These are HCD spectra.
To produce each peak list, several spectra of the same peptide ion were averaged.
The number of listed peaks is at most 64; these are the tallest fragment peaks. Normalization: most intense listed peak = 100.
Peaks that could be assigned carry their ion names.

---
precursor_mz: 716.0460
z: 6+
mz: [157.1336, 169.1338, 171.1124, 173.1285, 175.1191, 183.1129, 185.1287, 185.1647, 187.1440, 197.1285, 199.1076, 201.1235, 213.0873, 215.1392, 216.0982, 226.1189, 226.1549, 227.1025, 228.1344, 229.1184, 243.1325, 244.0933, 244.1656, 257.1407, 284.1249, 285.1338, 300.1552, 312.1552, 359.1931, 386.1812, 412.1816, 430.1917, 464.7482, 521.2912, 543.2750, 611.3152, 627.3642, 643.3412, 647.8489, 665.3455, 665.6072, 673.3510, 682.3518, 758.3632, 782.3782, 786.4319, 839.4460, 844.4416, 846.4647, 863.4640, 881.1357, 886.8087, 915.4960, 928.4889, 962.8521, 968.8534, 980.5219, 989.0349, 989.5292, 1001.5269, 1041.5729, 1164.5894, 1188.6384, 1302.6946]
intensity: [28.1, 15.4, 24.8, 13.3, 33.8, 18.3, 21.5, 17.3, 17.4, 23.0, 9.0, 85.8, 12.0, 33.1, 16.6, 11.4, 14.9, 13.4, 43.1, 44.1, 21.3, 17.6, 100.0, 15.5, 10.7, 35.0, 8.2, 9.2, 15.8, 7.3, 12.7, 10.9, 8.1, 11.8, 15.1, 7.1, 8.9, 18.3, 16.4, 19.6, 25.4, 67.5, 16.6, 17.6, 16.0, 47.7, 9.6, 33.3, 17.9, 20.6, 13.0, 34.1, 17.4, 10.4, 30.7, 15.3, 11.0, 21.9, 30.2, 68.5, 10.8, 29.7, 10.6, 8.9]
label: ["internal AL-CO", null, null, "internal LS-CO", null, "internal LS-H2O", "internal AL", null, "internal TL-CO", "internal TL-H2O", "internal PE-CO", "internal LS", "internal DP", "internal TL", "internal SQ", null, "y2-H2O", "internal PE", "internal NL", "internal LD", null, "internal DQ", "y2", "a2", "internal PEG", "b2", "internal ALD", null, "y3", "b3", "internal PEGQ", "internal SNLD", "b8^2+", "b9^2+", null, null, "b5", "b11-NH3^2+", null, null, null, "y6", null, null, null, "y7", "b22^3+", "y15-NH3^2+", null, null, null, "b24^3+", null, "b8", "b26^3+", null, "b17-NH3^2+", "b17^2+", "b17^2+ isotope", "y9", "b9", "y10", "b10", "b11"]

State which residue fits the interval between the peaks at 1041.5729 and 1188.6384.
gap=147.0655; residue=phenylalanine (F); residue mass=147.0684

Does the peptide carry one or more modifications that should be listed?
No, none to report.

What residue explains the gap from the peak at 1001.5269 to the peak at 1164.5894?
They sit 163.0625 apart, and that matches tyrosine (Y) (residue mass 163.0633).

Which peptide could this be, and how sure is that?
HFTLKSDVLFNFNKATLKPEGQAALDQLYSQLSNLDPK 99%

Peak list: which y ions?
y2, y3, y6, y7, y9 and y10.

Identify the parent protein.
Outer membrane protein A (ompA, P0A910), residues 214 to 251.

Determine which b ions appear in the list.
b2, b3, b5, b8, b9, b10, b11, b17, b22, b24 and b26.

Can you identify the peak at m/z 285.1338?
m/z 285.1338 represents b2, namely the first 2 residues (HF), charge 1+.